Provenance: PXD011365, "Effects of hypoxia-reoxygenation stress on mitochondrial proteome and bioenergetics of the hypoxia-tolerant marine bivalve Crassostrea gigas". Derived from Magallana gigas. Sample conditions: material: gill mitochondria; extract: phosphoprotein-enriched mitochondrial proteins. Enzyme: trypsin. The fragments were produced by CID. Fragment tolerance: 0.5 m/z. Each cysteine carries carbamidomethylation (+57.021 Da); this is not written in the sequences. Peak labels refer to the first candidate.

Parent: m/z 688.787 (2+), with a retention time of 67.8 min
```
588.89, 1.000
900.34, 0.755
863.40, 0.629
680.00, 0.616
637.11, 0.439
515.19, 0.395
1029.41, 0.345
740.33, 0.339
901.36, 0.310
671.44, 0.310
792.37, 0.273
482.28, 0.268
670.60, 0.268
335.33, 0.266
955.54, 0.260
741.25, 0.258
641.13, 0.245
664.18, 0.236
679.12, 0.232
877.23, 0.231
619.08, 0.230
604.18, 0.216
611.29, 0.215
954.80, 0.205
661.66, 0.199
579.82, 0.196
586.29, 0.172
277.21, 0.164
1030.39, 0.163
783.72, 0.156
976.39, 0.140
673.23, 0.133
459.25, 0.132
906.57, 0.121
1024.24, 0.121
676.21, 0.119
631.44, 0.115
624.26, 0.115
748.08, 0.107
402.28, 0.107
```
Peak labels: y3 (335.33); y4 (482.28); y5 (611.29); y6 (740.33); y7 (900.34); y8 (1029.41); y8 2+ (515.19); y9 2+ (588.89); y10 2+ (624.26); b5 (637.11); b4-H2O (459.25); b7-H2O (877.23); precursor-H2O 2+ (680.00); y7 isotope (901.36); y8 isotope (1030.39)
Ranked matches:
1. EAFECEEFSTK, firm, 99%
Monoisotopic mass: 1375.5602 Da
Share of listed intensity explained: 52%
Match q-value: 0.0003
Taxon: Magallana gigas
Precursor neutral mass: 1375.559 Da